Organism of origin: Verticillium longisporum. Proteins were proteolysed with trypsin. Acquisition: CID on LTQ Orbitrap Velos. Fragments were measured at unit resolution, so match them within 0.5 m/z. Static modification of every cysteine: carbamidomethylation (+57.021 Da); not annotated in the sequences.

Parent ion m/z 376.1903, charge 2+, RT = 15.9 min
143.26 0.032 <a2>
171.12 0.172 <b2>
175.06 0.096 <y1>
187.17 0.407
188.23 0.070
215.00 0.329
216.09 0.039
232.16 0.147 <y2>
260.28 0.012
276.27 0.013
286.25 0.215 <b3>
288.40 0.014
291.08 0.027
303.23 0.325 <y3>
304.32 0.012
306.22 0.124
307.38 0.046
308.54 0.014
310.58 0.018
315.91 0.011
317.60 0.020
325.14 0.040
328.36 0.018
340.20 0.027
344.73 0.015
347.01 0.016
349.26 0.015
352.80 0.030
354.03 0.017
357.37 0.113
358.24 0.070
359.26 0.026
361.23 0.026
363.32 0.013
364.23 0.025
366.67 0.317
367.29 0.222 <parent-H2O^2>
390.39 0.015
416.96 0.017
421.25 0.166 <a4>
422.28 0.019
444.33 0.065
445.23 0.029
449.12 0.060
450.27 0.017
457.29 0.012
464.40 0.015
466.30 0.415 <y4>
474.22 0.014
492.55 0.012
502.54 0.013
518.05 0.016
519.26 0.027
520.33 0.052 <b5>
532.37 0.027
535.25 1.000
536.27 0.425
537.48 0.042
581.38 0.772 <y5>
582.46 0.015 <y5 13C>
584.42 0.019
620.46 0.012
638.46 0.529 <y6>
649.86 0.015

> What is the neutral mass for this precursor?
750.366 Da, which is the difference m/z − 1.00728 multiplied by 2.

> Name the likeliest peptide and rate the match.
1. LGDYAGR, 0.99

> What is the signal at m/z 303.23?
m/z 303.23: y3, the last 3 residues (AGR), charge 1+.

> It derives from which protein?
transketolase (HYQ45_005143, A0A8I3ATV5), residues 404 to 410 (shared; other genes: 5).

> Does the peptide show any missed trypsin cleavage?
Zero.

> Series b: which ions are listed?
b2, b3 and b5.